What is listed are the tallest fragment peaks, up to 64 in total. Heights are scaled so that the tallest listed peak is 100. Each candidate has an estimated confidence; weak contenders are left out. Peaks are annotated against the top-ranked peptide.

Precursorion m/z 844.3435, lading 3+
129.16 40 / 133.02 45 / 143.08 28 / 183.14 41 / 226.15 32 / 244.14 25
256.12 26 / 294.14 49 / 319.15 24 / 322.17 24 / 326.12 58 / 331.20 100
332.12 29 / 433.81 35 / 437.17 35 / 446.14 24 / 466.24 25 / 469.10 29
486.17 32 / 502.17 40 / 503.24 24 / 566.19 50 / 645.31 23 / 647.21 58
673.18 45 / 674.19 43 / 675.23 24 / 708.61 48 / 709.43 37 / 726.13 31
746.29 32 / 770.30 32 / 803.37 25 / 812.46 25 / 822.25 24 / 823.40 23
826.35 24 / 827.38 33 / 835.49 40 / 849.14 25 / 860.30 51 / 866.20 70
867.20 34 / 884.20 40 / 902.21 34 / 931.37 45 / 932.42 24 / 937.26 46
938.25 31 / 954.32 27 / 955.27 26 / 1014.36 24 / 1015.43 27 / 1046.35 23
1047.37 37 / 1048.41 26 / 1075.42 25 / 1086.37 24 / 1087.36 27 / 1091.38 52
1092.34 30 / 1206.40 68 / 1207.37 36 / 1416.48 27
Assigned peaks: 294.14 -> a2; 322.17 -> b2; 331.20 -> y3; 437.17 -> b3; 446.14 -> y4; 466.24 -> y9^2+; 566.19 -> b4; 647.21 -> y6; 708.61 -> y13^2+; 726.13 -> b5; 746.29 -> y7; 827.38 -> b14-18^2+; 860.30 -> y8; 866.20 -> b7-18; 867.20 -> b7-18 isotope; 884.20 -> b7; 931.37 -> y9; 932.42 -> y9 isotope; 937.26 -> b8-18; 938.25 -> b8-18 isotope; 1087.36 -> a9; 1091.38 -> y10; 1092.34 -> y10 isotope; 1206.40 -> y11; 1207.37 -> y11 isotope; 1416.48 -> y13
Best hit: [Carbamidomethyl]-TYDEC[Carbamidomethyl]GTAC[Carbamidomethyl]PLDC[Carbamidomethyl]ANVNSDPSK (confidence 0.60); or TYD[Carbamidomethyl]EC[Carbamidomethyl]GTAC[Carbamidomethyl]PLDC[Carbamidomethyl]ANVNSDPSK (confidence 0.05)
Localization is not certain.

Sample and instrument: Species sampled: Exaiptasia diaphana. Conditions of this sample: material: host tissue fraction (symbionts removed). Proteins were subjected to digestion with trypsin. Fragmentation was carried out by HCD, with Orbitrap Fusion Lumos as the instrument. Fragment tolerance: 0.5 m/z.